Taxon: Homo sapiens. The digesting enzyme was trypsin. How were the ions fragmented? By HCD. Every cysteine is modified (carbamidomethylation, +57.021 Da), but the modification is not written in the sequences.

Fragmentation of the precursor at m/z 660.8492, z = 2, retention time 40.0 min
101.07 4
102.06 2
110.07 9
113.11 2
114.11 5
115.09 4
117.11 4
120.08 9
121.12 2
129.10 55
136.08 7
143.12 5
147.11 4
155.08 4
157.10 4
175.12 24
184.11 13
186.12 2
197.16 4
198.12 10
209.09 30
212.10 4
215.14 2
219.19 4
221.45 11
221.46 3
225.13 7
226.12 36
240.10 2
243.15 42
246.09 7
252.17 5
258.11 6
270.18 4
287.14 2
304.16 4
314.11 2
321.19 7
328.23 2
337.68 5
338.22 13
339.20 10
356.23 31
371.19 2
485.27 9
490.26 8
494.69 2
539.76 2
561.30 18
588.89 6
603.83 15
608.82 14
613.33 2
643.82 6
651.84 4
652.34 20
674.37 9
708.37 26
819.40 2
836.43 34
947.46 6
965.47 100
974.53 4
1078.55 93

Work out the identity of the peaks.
[(175.12, "y1 +R"), (304.16, "y2 +E"), (490.26, "y4 +SV"), (561.30, "y5 +A"), (708.37, "y6 +F"), (836.43, "y7 +Q"), (965.47, "y8 +E"), (1078.55, "y9 +I"), (603.83, "y10++ +K"), (243.15, "b2 +NK"), (356.23, "b3 +I"), (485.27, "b4 +E"), (613.33, "b5 +Q"), (287.14, "y2-NH3"), (819.40, "y7-NH3"), (947.46, "y8-H2O"), (225.13, "b2-H2O"), (226.12, "b2-NH3"), (338.22, "b3-H2O"), (339.20, "b3-NH3"), (328.23, "a3"), (651.84, "prec-H2O++"), (652.34, "prec-NH3++"), (240.10, "internal EQ-H2O"), (258.11, "internal EQ"), (371.19, "internal IEQ"), (101.07, "imm(Q)"), (102.06, "imm(E)"), (120.08, "imm(F)")]

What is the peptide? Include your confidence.
NKIEQFASVER
Estimated probability: 99%

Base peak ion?
m/z 965.47 is due to y8, that is, the last 8 residues (EQFASVER), charge 1+.